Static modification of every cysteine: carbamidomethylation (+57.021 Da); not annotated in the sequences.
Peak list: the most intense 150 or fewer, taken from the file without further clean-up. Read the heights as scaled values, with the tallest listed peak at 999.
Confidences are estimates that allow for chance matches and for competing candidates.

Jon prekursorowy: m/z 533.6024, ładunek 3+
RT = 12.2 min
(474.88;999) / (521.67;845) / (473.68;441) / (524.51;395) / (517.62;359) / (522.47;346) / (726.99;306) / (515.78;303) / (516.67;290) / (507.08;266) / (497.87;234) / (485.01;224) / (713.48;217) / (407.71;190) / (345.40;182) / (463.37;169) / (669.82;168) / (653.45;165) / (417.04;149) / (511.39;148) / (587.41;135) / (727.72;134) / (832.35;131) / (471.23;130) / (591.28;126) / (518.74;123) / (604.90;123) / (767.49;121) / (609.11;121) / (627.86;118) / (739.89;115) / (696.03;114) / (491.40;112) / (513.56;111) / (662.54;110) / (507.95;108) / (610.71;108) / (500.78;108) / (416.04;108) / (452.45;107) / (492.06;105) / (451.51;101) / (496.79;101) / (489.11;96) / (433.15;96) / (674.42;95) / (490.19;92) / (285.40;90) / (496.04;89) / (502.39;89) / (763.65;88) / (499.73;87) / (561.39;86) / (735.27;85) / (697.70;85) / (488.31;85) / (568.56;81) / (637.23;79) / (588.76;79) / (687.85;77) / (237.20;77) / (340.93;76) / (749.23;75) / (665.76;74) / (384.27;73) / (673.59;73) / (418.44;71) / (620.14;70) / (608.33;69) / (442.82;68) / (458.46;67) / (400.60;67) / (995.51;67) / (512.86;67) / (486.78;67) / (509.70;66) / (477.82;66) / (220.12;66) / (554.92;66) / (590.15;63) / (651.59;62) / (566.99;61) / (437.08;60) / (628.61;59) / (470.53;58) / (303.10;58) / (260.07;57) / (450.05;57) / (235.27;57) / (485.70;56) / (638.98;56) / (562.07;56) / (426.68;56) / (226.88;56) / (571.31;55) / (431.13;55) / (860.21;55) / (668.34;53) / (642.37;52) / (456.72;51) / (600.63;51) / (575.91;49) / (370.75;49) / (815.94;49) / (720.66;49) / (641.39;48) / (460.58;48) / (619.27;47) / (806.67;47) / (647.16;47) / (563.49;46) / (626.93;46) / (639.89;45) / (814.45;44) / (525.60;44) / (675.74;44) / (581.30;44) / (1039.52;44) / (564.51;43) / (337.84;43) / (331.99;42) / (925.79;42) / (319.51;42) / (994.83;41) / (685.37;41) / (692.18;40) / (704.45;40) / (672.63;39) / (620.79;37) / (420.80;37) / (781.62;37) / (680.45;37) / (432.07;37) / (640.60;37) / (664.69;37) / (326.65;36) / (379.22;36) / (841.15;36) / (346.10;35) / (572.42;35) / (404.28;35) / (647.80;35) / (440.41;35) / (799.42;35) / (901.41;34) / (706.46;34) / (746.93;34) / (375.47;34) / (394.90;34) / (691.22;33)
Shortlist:
1) KHDGEISGTSNQGLR [very strong]
Mods: none
Chemical formula: C64H107N23O25
Calculated monoisotopic mass: 1597.7808 Da
Precursor error: +2.8 ppm
Intensity explained: 14%
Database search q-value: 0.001
Specificity: one end was not made by the enzyme
Residues the ladder does not order: K1-I6, G8-T9, G13-R15
Peak labels: y3+ (345.40) | y4+ (473.68) | y5+ (587.41) | y6+ (674.42) | y8+ (832.35) | y8++ (417.04) | b6+ (680.45) | b7+ (767.49) | b9++ (463.37) | b10++ (507.08) | b12++ (627.86) | y14-H2O++ (726.99)

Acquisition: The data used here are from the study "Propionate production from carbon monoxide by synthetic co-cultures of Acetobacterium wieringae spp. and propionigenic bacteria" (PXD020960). The study's record names Acetobacterium wieringae and Anaerotignum neopropionicum DSM 3847. Sample details: strain: Acetobacterium wieringae strain JM + Anaerotignum neopropionicum DSM 3847; material: cell pellet; treatment: carbon monoxide with 20 mM acetate; medium: basal medium with 1 mM formate, 0.1 g/L yeast extract, 20 mM acetate, CO/N2/CO2 (50:30:20) headspace; time: day 15; extract: SDS lysate, in-gel trypsin digest; fraction: gel slice 1. Cleavage enzyme: trypsin. Data were collected with CID fragmentation on LTQ Orbitrap. Fragment masses are of low resolution, good to about 0.5 m/z.